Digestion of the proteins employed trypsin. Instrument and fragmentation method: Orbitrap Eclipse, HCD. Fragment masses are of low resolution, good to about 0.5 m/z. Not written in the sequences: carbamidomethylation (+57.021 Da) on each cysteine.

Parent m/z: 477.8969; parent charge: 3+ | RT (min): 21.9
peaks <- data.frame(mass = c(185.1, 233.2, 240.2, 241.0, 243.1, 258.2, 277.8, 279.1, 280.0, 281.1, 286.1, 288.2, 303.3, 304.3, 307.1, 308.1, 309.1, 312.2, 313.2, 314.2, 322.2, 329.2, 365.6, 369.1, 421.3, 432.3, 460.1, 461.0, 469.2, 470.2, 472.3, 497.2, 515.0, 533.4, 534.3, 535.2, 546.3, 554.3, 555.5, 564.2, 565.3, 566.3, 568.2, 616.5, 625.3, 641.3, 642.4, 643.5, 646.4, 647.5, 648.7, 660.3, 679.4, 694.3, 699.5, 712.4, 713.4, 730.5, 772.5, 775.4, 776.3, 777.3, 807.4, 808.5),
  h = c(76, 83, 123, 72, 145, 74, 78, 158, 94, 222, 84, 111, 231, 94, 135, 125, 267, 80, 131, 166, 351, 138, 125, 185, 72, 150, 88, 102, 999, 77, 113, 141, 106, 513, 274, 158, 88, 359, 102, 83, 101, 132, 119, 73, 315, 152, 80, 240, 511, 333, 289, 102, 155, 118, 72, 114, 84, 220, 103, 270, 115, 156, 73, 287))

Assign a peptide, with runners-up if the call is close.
{"KEEWSFGAQGHR": "confident"}

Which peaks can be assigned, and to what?
- 241.0: b2-NH3
- 258.2: b2
- 312.2: y2
- 313.2: y6++
- 369.1: y3 or b3-H2O
- 421.3: y8-H2O++
- 497.2: y4
- 568.2: y5
- 625.3: y6
- 660.3: b5
- 772.5: y7
- 807.4: b6